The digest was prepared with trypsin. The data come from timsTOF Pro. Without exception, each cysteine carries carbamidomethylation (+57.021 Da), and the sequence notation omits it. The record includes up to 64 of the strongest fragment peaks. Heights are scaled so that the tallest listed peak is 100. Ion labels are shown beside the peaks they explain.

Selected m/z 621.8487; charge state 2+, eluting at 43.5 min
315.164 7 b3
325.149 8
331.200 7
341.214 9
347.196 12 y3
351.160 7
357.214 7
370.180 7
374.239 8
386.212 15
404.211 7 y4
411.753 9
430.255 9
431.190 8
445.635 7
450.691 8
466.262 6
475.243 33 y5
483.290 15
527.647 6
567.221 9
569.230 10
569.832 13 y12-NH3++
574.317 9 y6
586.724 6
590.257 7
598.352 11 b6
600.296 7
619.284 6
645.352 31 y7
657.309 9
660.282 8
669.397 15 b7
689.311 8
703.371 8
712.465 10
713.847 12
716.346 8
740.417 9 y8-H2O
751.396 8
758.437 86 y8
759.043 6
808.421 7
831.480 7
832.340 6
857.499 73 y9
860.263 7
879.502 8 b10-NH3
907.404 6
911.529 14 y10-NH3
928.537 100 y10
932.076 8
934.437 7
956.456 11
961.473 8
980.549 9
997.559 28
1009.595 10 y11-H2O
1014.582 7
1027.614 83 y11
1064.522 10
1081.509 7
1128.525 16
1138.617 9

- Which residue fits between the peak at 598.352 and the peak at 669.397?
  Delta = 71.045; match: alanine (A) (residue mass 71.037).

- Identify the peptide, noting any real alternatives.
  SQVAVLAVAGAEK
Confidence: 0.99
Alternative assignments: nothing close

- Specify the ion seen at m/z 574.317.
  You are looking at y6 at m/z 574.317, which corresponds to the last 6 residues (VAGAEK), charge 1+.

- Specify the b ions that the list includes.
  b3, b6 and b7.

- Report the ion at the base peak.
  The ion y10 gives the peak at m/z 928.537; it corresponds to the last 10 residues (AVLAVAGAEK), charge 1+.

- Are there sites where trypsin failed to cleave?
  It has none.